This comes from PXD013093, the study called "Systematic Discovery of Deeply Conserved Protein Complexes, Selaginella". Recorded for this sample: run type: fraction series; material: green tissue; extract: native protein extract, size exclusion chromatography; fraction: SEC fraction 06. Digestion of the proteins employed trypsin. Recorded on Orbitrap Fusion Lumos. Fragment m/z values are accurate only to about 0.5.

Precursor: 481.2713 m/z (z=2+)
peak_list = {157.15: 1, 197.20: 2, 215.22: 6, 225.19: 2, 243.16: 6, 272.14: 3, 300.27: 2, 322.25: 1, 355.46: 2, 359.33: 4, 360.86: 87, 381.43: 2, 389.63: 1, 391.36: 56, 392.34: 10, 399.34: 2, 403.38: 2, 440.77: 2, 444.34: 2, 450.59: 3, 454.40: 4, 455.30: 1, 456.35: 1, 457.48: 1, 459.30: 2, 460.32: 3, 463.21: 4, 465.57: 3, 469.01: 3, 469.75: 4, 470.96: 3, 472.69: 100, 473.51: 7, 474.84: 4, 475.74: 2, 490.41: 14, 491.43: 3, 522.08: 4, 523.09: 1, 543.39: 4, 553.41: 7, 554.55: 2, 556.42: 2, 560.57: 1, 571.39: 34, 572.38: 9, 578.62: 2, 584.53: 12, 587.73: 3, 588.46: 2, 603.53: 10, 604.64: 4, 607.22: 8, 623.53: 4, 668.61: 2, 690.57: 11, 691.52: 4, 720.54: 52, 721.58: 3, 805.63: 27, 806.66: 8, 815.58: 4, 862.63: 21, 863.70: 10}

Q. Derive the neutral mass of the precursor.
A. Using (m/z − 1.00728) × 2, the mass is 960.528 Da.

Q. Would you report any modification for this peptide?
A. None to report.

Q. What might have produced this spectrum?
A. VGDSLVPFK (99%)

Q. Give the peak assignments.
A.
parent-H2O^2	472.69
y3	391.36
b6	571.39
y7	805.63
y8	862.63
y4	490.41
y6	690.57
y3 isotope	392.34
y8 isotope	863.70
y5	603.53
b6 isotope	572.38
y7 isotope	806.66
b6-H2O	553.41
b5-H2O	454.40
y5 isotope	604.64
b8	815.58
b4	359.33
y6 isotope	691.52
y4 isotope	491.43
b3	272.14
b6-H2O isotope	554.55
b5-H2O isotope	455.30

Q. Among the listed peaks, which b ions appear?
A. b3, b4, b6 and b8.